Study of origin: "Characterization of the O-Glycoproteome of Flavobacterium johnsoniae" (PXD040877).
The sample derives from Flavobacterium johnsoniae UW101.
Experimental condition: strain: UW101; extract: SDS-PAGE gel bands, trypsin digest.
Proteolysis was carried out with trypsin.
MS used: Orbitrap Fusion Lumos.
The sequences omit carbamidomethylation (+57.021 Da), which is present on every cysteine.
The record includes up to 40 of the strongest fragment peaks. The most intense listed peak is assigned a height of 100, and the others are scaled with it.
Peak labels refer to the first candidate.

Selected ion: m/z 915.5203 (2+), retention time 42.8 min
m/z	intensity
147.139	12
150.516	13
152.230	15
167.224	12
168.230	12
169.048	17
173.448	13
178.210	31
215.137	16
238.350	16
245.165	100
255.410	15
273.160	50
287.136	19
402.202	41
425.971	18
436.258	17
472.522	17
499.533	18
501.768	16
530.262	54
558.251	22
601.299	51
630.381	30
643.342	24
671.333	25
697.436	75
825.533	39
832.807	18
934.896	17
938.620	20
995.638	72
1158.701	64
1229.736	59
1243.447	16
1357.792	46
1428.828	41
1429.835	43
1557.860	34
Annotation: y7+ = 697.436, y8+ = 825.533, y9+ = 938.620, y10+ = 995.638, y11+ = 1158.701, y12+ = 1229.736, y14+ = 1357.792, y15+ = 1428.828, b2+ = 273.160, b3+ = 402.202, b5+ = 530.262, b6+ = 601.299, a2+ = 245.165, y15+ iso1 = 1429.835
Rank 1: [+26.0157]-VFEAGAAYGIKPIGLAAR [high, 85%] / something else [very low, 15%]
Modified residues: an acetaldehyde adduct on the N-terminus
Precursor mass error: +3.3 ppm
Matched intensity: 62%
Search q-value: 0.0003
From protein: Aminomethyltransferase (gcvT, A5FGS9)
Residues: 210-227
Organism: Flavobacterium johnsoniae
Measured neutral mass: 1829.026 Da